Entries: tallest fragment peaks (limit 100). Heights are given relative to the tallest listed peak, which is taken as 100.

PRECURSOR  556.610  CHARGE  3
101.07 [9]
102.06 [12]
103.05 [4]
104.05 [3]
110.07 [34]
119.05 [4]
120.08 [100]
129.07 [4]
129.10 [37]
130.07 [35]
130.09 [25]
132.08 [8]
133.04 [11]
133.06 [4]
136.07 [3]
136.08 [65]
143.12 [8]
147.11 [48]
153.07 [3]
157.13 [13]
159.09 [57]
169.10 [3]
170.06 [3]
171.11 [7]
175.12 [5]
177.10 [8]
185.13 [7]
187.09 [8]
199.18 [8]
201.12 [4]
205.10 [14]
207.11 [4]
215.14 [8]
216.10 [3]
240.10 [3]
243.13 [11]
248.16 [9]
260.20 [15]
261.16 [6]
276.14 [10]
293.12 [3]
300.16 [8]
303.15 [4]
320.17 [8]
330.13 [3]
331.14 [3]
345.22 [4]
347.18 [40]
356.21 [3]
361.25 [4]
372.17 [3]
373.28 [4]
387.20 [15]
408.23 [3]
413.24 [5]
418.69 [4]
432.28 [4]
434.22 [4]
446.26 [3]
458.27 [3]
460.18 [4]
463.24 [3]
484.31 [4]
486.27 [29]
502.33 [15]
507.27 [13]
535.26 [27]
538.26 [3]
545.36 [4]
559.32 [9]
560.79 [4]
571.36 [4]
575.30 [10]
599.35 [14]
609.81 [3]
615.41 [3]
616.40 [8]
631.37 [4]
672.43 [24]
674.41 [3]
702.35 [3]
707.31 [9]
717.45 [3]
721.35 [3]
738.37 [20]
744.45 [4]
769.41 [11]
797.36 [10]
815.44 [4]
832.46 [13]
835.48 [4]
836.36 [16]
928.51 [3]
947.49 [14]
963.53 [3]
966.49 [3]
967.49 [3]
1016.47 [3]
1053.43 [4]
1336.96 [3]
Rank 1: YRNTWDC[Carbamidomethyl]GLQ[Deamidated]ILK
Estimated probability: 99%
Alternative assignments: nothing close
PTMs: carbamidomethylation on C7 and deamidation on Q10; Calculated monoisotopic mass: 1666.8137 Da; Taxon: Homo sapiens; Neutral mass: 1666.808 Da; Residues whose order the peaks leave open: Y1-R2
Fragment ions:
mz,ion
129.10,y1-H2O
130.09,y1-NH3
133.04,immonium C(cam)
136.08,immonium Y
147.11,y1
159.09,immonium W
260.20,y2
300.16,int(GLQ[Deamidated])
303.15,b2-NH3
320.17,b2
331.14,int(C[Carbamidomethyl]GL)
373.28,y3
408.23,y7-NH3++
418.69,b6++
434.22,b3
460.18,int(C[Carbamidomethyl]GLQ[Deamidated])
484.31,y4-H2O
502.33,y4
507.27,a4
535.26,b4
615.41,y5
672.43,y6
721.35,b5
815.44,y7-NH3
832.46,y7
947.49,y8
1053.43,b8

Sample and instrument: The sample was sourced from Homo sapiens. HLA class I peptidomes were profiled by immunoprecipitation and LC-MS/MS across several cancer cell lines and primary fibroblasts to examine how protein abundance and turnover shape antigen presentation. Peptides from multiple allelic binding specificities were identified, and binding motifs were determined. Recorded for this sample: material: cells; extract: HLA class I bound peptides (immunoprecipitation); fraction: SCX fraction 3. The technique used to fragment the peptides was HCD.